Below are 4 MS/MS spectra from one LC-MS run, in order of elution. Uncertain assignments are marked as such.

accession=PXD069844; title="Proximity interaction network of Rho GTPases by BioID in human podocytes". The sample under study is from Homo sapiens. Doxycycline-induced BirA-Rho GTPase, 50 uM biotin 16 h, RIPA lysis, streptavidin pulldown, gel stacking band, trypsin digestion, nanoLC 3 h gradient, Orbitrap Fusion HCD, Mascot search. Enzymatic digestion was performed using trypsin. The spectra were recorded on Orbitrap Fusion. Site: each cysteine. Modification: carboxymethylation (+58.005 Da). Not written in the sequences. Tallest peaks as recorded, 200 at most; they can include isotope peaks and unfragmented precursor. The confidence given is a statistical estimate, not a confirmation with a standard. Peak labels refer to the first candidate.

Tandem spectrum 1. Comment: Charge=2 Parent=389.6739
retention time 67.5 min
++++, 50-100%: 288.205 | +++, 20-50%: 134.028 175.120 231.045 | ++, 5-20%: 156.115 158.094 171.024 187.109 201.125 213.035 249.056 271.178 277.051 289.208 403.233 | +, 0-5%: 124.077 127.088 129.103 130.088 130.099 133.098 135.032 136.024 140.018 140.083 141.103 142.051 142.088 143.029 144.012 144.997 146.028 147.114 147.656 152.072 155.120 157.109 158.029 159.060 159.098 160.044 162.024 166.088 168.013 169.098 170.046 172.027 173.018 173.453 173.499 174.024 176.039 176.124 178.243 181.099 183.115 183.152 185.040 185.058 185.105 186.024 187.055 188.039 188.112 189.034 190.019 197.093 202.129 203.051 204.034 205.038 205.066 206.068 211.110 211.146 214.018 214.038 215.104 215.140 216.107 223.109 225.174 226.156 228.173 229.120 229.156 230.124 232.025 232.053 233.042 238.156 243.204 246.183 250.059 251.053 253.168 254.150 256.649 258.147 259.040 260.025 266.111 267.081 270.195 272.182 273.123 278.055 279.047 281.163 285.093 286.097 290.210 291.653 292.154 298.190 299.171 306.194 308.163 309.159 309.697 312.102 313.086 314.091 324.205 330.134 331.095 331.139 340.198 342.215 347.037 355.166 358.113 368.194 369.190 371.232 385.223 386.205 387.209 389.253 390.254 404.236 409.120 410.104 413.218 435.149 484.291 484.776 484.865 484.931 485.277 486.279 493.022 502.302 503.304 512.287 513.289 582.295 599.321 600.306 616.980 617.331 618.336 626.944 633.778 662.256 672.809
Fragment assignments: 129.103 = y(1)-H2O, 130.088 = y(1)-NH3, 147.114 = y(1), 228.173 = y(2)-H2O, 229.156 = y(2)-NH3, 246.183 = y(2), 249.056 = a(2), 250.059 = a(2) iso1, 259.040 = b(2)-H2O, 277.051 = b(2), 278.055 = b(2) iso1, 485.277 = y(5)-NH3, 486.279 = y(5)-NH3 iso1, 502.302 = y(5), 503.304 = y(5) iso1
Possible sequences:
1. DCAQGVK [60%]
Precursor neutral mass: 777.333 Da

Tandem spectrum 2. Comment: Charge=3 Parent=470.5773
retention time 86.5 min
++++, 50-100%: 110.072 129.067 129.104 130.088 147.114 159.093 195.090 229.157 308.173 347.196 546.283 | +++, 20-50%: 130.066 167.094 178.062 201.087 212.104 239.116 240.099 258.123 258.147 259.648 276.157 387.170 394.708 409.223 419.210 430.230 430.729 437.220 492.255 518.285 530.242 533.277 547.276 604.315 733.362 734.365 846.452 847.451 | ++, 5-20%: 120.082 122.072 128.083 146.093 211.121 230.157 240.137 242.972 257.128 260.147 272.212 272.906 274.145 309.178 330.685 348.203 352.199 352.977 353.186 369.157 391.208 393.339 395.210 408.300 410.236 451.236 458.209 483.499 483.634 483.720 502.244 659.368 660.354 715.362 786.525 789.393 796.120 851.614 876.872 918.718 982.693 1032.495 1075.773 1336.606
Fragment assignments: 110.072 = immonium H, 129.104 = y(1)-H2O, 130.066 = y(2)-NH3^2, 130.088 = y(1)-NH3, 147.114 = y(1), 159.093 = immonium W, 167.094 = int. GH-CO, 195.090 = int. GH, 201.087 = int. EA, 239.116 = b(2)-H2O, 240.099 = b(2)-NH3, 257.128 = b(2), 258.147 = y(2)-H2O, 276.157 = y(2), 308.173 = int. LGH, 309.178 = int. LGH iso1, 330.685 = b(6)-NH3^2, 347.196 = y(3), 352.199 = b(3)-H2O, 353.186 = b(3)-NH3, 369.157 = int. EAW-H2O, 387.170 = int. EAW, 394.708 = b(7)-H2O^2, 395.210 = b(7)-H2O^2 iso1, 409.223 = b(4)-H2O, 430.230 = b(8)-H2O^2, 430.729 = b(8)-NH3^2, 437.220 = int. GHIE, 451.236 = int. HIEA, 458.209 = int. EAWA, 492.255 = y(8)^2, 533.277 = y(4), 546.283 = b(5)-H2O, 547.276 = b(5)-NH3, 604.315 = y(5), 659.368 = b(6)-H2O, 660.354 = b(6)-NH3, 715.362 = y(6)-H2O, 733.362 = y(6), 734.365 = y(6) iso1, 789.393 = b(7)-NH3, 846.452 = y(7), 847.451 = y(7) iso1
Possible sequences:
1. QQLGHIEAWAEK [99%]
Monoisotopic mass: 1408.7099 Da
Intensity explained: 67%
Precursor neutral mass: 1408.710 Da

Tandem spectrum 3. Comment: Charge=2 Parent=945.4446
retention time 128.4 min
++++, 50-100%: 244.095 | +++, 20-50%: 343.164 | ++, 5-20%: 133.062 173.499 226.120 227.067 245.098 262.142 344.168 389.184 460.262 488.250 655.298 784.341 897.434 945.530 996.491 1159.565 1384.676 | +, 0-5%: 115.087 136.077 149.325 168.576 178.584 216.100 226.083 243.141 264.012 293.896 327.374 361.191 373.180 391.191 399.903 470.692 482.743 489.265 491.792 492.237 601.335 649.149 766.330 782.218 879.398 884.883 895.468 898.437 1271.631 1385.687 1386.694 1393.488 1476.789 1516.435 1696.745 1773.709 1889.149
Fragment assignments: 136.077 = immonium Y, 216.100 = a(2), 226.083 = b(2)-H2O, 226.120 = int. PQ, 227.067 = b(2)-NH3, 244.095 = b(2), 245.098 = b(2) iso1, 262.142 = y(2), 343.164 = b(3), 344.168 = b(3) iso1, 373.180 = y(3)-H2O, 389.184 = int. YPQ, 492.237 = y(4), 601.335 = int. PQYVI, 655.298 = y(5), 766.330 = y(6)-H2O, 784.341 = y(6), 897.434 = y(7), 898.437 = y(7) iso1, 996.491 = y(8), 1159.565 = y(9), 1384.676 = y(11), 1385.687 = y(11) iso1, 1386.694 = y(11) iso2
Possible sequences:
1. DQVYPQYVIEYTEDK [99%]
Monoisotopic mass: 1888.8731 Da
Intensity explained: 72%
Precursor neutral mass: 1888.875 Da

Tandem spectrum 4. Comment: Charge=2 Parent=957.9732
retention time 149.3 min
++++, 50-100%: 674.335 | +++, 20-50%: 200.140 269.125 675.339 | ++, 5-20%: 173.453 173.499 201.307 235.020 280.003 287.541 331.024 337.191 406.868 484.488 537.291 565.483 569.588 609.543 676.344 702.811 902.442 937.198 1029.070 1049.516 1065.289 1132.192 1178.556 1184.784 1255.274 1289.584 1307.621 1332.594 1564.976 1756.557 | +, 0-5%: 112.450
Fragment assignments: 200.140 = a(2), 269.125 = int. PNG, 674.335 = y(5), 675.339 = y(5) iso1, 676.344 = y(5) iso2, 902.442 = y(7), 1049.516 = y(8), 1178.556 = y(9), 1289.584 = y(10)-NH3
Possible sequences:
1. NIPNGLQEFLDPLCQR [90%]
Monoisotopic mass: 1913.9305 Da
Intensity explained: 48%
Precursor neutral mass: 1913.932 Da